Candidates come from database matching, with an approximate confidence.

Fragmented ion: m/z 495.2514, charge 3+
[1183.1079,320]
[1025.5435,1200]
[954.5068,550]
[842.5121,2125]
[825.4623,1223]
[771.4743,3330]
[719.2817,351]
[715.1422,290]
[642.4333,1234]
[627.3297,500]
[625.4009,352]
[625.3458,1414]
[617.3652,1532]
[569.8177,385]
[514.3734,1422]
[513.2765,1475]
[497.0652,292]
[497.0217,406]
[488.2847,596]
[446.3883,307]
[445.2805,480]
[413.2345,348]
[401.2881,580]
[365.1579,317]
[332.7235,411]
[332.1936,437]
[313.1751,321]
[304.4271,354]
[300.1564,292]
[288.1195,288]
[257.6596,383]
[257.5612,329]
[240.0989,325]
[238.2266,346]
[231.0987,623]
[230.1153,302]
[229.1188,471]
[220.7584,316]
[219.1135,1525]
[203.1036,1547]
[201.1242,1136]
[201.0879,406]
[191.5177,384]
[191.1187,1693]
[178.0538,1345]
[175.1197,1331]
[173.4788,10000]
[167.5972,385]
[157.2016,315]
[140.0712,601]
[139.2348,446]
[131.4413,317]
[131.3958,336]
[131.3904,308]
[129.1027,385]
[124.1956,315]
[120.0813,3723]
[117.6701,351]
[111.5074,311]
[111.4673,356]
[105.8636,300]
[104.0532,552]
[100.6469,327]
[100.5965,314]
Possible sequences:
1. TEDLAESLHELAR (99%)
Modifications: none | Theoretical neutral mass: 1482.7314 Da | Precursor error: +0.6 ppm | Share of listed intensity explained: 22% | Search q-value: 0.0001 | Organism: Nitratidesulfovibrio vulgaris | Residues whose order the peaks leave open: T1-E2, S7-L8, E10-A12
Peaks accounted for:
[1183.1079,320] [unassigned]
[1025.5435,1200] [y9]
[954.5068,550] [y8]
[842.5121,2125] [unassigned]
[825.4623,1223] [y7]
[771.4743,3330] [unassigned]
[719.2817,351] [unassigned]
[715.1422,290] [unassigned]
[642.4333,1234] [unassigned]
[627.3297,500] [y11^2+]
[625.4009,352] [unassigned]
[625.3458,1414] [y5]
[617.3652,1532] [unassigned]
[569.8177,385] [y10^2+]
[514.3734,1422] [unassigned]
[513.2765,1475] [y9^2+]
[497.0652,292] [unassigned]
[497.0217,406] [unassigned]
[488.2847,596] [y4]
[446.3883,307] [unassigned]
[445.2805,480] [unassigned]
[413.2345,348] [y7^2+]
[401.2881,580] [unassigned]
[365.1579,317] [unassigned]
[332.7235,411] [unassigned]
[332.1936,437] [unassigned]
[313.1751,321] [y5^2+]
[304.4271,354] [unassigned]
[300.1564,292] [int(DLA)]
[288.1195,288] [int(AES)]
[257.6596,383] [unassigned]
[257.5612,329] [unassigned]
[240.0989,325] [unassigned]
[238.2266,346] [unassigned]
[231.0987,623] [b2]
[230.1153,302] [unassigned]
[229.1188,471] [unassigned]
[220.7584,316] [unassigned]
[219.1135,1525] [unassigned]
[203.1036,1547] [a2]
[201.1242,1136] [unassigned]
[201.0879,406] [unassigned]
[191.5177,384] [unassigned]
[191.1187,1693] [unassigned]
[178.0538,1345] [unassigned]
[175.1197,1331] [y1]
[173.4788,10000] [unassigned]
[167.5972,385] [unassigned]
[157.2016,315] [unassigned]
[140.0712,601] [unassigned]
[139.2348,446] [unassigned]
[131.4413,317] [unassigned]
[131.3958,336] [unassigned]
[131.3904,308] [unassigned]
[129.1027,385] [unassigned]
[124.1956,315] [unassigned]
[120.0813,3723] [unassigned]
[117.6701,351] [unassigned]
[111.5074,311] [unassigned]
[111.4673,356] [unassigned]
[105.8636,300] [unassigned]
[104.0532,552] [unassigned]
[100.6469,327] [unassigned]
[100.5965,314] [unassigned]
Likely co-fragmented peptide: FAEQLLLR (2+, m/z 495.29): 219.1135 -> b2 | 401.2881 -> y3 | 514.3734 -> y4 | 642.4333 -> y5 | 771.4743 -> y6 | 842.5121 -> y7

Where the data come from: This sample is of Nitratidesulfovibrio vulgaris str. Hildenborough origin. Experimental condition: strain: Hildenborough DSM 644; material: whole cell pellet; treatment: no sulfamethoxazole; dose: 0 µM; medium: hydrogen, acetate, sulfate; time: day 31, late stationary phase; extract: tryptic digest of crude extract. Proteins were cut into peptides with trypsin. MS2 spectra: HCD, acquired on Orbitrap Fusion.